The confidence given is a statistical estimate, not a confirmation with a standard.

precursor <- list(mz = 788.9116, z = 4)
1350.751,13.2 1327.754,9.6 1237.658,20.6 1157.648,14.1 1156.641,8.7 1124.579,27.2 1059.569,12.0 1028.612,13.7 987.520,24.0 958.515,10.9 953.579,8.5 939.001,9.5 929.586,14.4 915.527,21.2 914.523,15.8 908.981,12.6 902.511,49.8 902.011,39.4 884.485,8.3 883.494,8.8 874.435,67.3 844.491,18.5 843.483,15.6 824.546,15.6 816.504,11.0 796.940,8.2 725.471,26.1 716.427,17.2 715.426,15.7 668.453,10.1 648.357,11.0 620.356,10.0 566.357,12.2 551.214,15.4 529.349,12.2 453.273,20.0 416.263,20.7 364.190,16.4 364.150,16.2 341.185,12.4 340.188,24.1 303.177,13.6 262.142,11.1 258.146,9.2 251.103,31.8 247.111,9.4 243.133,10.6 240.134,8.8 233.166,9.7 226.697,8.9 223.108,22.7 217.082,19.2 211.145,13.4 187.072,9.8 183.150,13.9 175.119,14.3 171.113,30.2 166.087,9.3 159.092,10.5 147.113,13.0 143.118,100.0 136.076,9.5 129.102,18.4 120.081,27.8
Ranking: {"GISEFIVM[+15.9949]AADAEPLEIILHLPLLC[+57.0215]EDK": "probable"}
Modified residues: oxidation on M8 and carbamidomethylation on C25
Molecular formula: C142H230N32O44S2
Explained intensity: 50%
Backbone bonds with an ion: 13 of 27
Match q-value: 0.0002
Protein match: NHP2-like protein 1 (SNU13, P55769)
Residues: 49-76
Species: Homo sapiens
Observed mass: 3151.617 Da
Fragment matches: 143.118 a2; 874.435 y7; 902.511 y15++ M+1; 902.011 y15++; 171.113 b2; 120.081 immonium F; 1124.579 y9; 340.188 int EPL; 987.520 y8; 1237.658 y10; 453.273 int PLEI; 129.102 y1-H2O; 364.150 int SEF; 551.214 y4; 1350.751 y11; 147.113 y1; 566.357 int PLEII; 1059.569 y18++; 262.142 y2; 258.146 b3; 240.134 b3-H2O; 796.940 y13++
Likely interfering peptide: SYIIAGGLGGFGLELAQWLIQR, 3+, precursor 788.10. Ions: 175.119 y1; 251.103 b2; 303.177 y2; 364.190 b3; 416.263 y3; 529.349 y4; 715.426 y5; 843.483 y6; 914.523 y7

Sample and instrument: The sample was prepared from Homo sapiens. Recorded for this sample: strain: HEK293T; material: nuclear extract; extract: pull-down with biotinylated G4-containing core promoter DNA; treatment: TMPyP4; dose: 20 µM. Protease: trypsin. Tandem mass spectra were obtained on Orbitrap Exploris 480 by means of HCD fragmentation.